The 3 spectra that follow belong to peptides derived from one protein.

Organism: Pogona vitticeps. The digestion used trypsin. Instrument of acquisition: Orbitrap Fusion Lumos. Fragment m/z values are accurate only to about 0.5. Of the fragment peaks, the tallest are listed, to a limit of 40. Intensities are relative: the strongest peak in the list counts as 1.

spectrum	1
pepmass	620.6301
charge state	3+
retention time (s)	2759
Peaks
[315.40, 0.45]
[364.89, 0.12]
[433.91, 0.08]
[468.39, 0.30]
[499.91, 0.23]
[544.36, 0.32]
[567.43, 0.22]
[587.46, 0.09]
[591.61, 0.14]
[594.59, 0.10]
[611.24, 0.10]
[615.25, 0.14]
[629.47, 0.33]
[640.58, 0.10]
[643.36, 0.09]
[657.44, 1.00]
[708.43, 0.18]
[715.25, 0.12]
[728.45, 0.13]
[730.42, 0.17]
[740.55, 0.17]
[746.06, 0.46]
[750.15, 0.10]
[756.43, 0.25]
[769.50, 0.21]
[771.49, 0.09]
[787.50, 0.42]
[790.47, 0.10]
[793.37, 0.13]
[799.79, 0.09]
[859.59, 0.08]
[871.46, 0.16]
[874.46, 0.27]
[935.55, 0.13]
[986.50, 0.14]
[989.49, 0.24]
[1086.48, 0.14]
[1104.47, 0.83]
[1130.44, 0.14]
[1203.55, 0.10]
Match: SGRENIVDDSGYVSAYK
Conf.: very strong, 99%
Marked peaks: 468.39 y(4) | 544.36 b(5) | 567.43 y(5) | 629.47 a(6) | 657.44 b(6) | 728.45 a(7) | 730.42 y(6) | 740.55 b(14)++ | 756.43 b(7) | 769.50 y(7)-H2O | 771.49 y(14)-H2O++ | 787.50 y(7) | 871.46 b(8) | 874.46 y(8) | 986.50 b(9) | 989.49 y(9) | 1104.47 y(10) | 1130.44 b(11) | 1203.55 y(11)

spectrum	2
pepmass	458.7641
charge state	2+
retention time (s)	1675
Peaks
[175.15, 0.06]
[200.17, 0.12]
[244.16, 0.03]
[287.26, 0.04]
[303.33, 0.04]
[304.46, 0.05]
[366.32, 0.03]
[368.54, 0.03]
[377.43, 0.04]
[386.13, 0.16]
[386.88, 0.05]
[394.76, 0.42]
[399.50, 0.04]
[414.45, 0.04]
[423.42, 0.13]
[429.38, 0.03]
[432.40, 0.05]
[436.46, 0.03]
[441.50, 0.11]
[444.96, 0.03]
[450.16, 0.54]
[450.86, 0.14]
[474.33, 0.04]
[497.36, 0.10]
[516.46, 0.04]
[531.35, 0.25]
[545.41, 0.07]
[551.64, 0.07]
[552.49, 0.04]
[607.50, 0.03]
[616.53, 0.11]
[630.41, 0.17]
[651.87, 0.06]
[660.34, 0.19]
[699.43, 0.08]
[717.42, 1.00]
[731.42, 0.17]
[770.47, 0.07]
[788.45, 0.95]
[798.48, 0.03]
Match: AKSVGAVER
Conf.: very strong, 99%
Marked peaks: 175.15 y(1) | 200.17 b(2) | 287.26 b(3) | 423.42 y(8)++ | 450.16 precursor-H2O++ | 474.33 y(4) | 497.36 b(6)-NH3 | 531.35 y(5) | 630.41 y(6) | 699.43 y(7)-H2O | 717.42 y(7)

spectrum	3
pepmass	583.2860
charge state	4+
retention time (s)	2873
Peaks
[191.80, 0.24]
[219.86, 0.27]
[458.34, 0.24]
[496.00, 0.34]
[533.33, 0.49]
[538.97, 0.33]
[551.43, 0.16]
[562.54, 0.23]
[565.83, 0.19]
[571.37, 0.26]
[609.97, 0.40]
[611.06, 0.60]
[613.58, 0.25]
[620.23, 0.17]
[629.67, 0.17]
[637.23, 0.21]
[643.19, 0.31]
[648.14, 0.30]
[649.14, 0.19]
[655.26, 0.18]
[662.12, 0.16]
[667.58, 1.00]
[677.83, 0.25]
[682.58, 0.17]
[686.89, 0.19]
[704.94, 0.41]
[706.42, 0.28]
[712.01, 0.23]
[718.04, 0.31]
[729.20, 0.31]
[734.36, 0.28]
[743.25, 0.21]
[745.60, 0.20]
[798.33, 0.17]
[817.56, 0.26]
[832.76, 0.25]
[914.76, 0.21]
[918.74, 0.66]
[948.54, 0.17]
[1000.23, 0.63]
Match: FAIYGDTKATGQEMNGKNWAK
Conf.: very strong, 99%
Marked peaks: 643.19 b(18)+++ | 682.58 y(12)++ | 704.94 y(19)+++ | 718.04 y(13)++ | 817.56 y(7) | 832.76 y(15)++ | 918.74 y(17)++ | 948.54 y(8) | 1000.23 y(18)++

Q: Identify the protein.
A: Tubulin polymerization-promoting protein family member 3 (TPPP3, A0ABM5ETQ8).

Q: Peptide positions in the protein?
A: FAIYGDTKATGQEMNGKNWAK (17-37), AKSVGAVER (130-138), SGRENIVDDSGYVSAYK (163-179).

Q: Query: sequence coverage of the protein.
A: Of 190 residues, they cover 47 (25%).